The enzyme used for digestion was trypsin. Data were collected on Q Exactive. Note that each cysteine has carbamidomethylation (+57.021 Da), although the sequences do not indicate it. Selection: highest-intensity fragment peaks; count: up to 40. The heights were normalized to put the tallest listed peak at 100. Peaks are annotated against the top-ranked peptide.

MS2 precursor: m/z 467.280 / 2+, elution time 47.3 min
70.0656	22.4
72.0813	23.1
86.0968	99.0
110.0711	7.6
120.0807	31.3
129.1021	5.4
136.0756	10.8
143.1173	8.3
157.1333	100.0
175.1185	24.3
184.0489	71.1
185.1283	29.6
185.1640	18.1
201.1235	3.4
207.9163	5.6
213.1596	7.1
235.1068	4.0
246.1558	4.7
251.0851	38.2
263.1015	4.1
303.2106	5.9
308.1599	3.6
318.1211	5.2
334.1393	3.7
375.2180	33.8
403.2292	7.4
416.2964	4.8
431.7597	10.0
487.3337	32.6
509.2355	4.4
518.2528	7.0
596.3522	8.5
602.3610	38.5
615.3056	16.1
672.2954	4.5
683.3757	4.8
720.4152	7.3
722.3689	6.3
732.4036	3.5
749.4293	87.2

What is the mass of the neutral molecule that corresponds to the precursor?
Evaluating 2 × (m/z − 1.00728) gives 932.545 Da.

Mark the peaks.
a2 157.1333; Imm-L/I 86.0968; y6 749.4293; y5 602.3610; y6^2 375.2180; y4 487.3337; Imm-F 120.0807; b2 185.1283; y1 175.1185; y7^2 431.7597; y2 303.2106; y3 416.2964; internal FD 263.1015; internal FD-CO 235.1068; internal FDA 334.1393; y6-NH3 732.4036

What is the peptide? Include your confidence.
AIFDALKR
Confidence: 0.99

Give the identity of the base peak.
m/z 157.1333: a2, the first 2 residues (AI), charge 1+, minus CO.

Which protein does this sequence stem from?
UTP--glucose-1-phosphate uridylyltransferase (RAM_42685, A0A9R0UDE3), residues 220 to 227.

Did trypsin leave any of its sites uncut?
missed=1; after K7.